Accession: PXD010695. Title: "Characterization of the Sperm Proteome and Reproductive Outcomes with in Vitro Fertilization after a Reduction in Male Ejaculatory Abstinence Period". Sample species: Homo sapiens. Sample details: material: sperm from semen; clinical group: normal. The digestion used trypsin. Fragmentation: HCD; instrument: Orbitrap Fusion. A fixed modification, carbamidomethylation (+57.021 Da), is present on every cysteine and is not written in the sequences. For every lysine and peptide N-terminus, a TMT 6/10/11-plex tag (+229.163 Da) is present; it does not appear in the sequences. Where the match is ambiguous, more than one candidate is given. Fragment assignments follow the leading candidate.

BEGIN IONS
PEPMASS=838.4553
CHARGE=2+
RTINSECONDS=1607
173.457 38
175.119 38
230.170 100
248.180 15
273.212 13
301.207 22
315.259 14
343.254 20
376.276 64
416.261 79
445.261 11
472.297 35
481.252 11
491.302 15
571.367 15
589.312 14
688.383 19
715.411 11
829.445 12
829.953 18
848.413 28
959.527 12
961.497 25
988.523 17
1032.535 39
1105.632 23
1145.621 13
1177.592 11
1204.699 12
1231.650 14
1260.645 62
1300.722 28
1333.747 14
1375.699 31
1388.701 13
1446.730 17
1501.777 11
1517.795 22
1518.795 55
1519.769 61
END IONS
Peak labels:
  175.119 y_1
  230.170 tag ion
  273.212 a_1
  301.207 b_1
  416.261 y_3
  445.261 b_3
  589.312 b_5
  688.383 b_6
  715.411 y_6
  829.445 p-H2O²⁺
  829.953 p-H2O²⁺ M+1
  848.413 b_7
  961.497 b_8
  988.523 y_8
  1032.535 b_9
  1145.621 b_10
  1231.650 y_11
  1260.645 b_11
  1375.699 y_13
  1388.701 b_12
  1501.777 b_13
Assignment: AGSGSVCLALDQLR
Confidence: confident, 99%
PTMs: only the fixed ones; Elemental formula: C67[13C]4H123N20[15N]O23S; Theoretical neutral mass: 1674.8926 Da; Matched intensity: 55%; Bonds covered: 11 of 13; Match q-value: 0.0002; Species: Homo sapiens; Precursor neutral mass: 1674.896 Da; Stretches of unproven order: G2-S3, G4-S5